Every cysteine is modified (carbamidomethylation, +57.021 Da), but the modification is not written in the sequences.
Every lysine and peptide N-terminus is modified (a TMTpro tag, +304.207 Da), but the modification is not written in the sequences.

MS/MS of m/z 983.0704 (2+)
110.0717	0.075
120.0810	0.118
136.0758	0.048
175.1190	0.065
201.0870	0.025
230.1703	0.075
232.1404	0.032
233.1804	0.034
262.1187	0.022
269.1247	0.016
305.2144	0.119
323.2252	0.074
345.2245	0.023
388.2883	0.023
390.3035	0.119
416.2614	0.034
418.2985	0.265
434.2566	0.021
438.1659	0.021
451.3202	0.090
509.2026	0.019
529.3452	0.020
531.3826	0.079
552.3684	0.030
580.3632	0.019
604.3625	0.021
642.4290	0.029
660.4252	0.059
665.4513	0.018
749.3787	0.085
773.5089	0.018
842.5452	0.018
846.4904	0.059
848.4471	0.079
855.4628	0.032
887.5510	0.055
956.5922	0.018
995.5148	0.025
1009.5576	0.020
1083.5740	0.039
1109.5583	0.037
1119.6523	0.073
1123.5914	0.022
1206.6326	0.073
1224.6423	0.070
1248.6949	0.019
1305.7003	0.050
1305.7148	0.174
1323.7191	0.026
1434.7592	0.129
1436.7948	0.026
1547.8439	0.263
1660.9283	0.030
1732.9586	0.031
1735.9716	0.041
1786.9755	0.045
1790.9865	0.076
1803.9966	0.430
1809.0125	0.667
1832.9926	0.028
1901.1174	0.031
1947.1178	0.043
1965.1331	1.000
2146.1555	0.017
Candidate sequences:
1. IIEGEYNTVLLAIGR | secure
Modified residues: only the fixed ones; Theoretical neutral mass: 1964.1267 Da; Precursor error: -0.2 ppm; Share of listed intensity explained: 54%; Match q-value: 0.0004; Protein's organism: Python bivittatus
What each peak is:
- precursor, 1965.1331
- b1, 418.2985
- y14, 1547.8439
- y12, 1305.7148
- y13, 1434.7592
- tag ion, 305.2144
- a1, 390.3035
- b2, 531.3826
- y10, 1119.6523
- b8-H2O, 1206.6326
- b8, 1224.6423
- y1, 175.1190
- b5, 846.4904
- b3, 660.4252
- b9-H2O, 1305.7003
- immonium Y, 136.0758
- y4, 416.2614
- y2, 232.1404
- y6, 642.4290
- b10, 1436.7948
- b9, 1323.7191
- y3, 345.2245
- b7, 1123.5914
- y5, 529.3452
- b6, 1009.5576
- y11, 1248.6949
- y8, 842.5452
- y9, 956.5922

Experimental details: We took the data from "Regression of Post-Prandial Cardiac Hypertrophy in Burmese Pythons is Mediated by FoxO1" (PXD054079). In terms of species, the sample is from Python bivittatus. Conditions of this sample: material: heart ventricle tissue; mixed: pooled feeding timepoints (TMT multiplex). Proteins were subjected to digestion with trypsin. Instrument of acquisition: Q Exactive HF-X. These are deconvoluted peaks, so an ion of higher charge, the precursor included, can appear at its 1+ m/z.